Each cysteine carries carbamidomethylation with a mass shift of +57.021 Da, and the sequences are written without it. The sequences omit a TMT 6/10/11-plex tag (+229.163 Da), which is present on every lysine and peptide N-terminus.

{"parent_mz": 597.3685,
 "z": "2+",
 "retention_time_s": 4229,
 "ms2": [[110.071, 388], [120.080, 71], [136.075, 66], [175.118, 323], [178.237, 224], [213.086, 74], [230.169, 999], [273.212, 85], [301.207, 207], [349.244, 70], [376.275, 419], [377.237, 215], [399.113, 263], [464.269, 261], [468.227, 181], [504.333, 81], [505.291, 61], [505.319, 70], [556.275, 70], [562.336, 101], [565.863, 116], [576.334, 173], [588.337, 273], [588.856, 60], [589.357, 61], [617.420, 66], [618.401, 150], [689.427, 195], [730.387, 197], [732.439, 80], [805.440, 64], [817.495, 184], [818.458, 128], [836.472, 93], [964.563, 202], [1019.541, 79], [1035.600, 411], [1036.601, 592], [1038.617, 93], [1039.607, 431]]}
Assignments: 376.28 [y1 +K], 817.50 [y6], 377.24 [b1 +F], 464.27 [b2 +S], 818.46 [b6], 349.24 [a1], 588.86 [prec-NH3 2+], 120.08 [immonium F], 230.17 [cleaved tag], 589.36 [prec-NH3 2+ 13C]
Ranked matches:
1. FSPVASK (65%)
Neutral mass: 1192.722 Da

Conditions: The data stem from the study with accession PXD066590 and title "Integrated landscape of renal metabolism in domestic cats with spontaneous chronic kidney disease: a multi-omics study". The material is from Felis catus. Sample conditions: material: kidney cortex. The protease used was trypsin. The spectra were recorded on Orbitrap Fusion Lumos.